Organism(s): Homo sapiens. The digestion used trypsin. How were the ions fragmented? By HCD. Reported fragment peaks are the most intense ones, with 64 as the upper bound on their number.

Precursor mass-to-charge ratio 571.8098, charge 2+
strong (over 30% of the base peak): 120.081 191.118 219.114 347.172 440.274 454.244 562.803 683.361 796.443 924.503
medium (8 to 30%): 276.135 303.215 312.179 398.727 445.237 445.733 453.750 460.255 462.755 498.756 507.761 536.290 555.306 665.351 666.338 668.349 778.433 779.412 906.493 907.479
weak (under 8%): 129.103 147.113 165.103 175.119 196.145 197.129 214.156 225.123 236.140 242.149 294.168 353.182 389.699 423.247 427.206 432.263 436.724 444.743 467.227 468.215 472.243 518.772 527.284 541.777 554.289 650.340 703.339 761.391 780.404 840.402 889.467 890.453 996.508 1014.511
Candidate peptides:
1. AFQLQDHRK | high, 99%
Modifications: none | Chemical formula: C50H79N17O14 | Mass error: +5.1 ppm | Explained intensity: 83% | Backbone bonds with an ion: 8 of 8 | Organism: Homo sapiens | Precursor neutral mass: 1141.605 Da | Stretches of unproven order: none
Labelled peaks: 147.113 is y1, 303.215 is y2, 440.274 is y3, 555.306 is y4, 683.361 is y5, 796.443 is y6, 398.727 is y6++, 924.503 is y7, 462.755 is y7++, 536.290 is y8++, 219.114 is b2, 347.172 is b3, 460.255 is b4, 703.339 is b6, 840.402 is b7, 996.508 is b8, 498.756 is b8++, 129.103 is y1-H2O, 423.247 is y3-NH3, 665.351 is y5-H2O, 666.338 is y5-NH3, 778.433 is y6-H2O, 779.412 is y6-NH3, 906.493 is y7-H2O, 907.479 is y7-NH3, 453.750 is y7-H2O++, 454.244 is y7-NH3++, 527.284 is y8-H2O++, 191.118 is a2, 432.263 is a4, 562.803 is precursor-H2O++, 214.156 is int(QL-CO), 242.149 is int(QL), 276.135 is int(FQ), 294.168 is int(HR), 120.081 is immonium F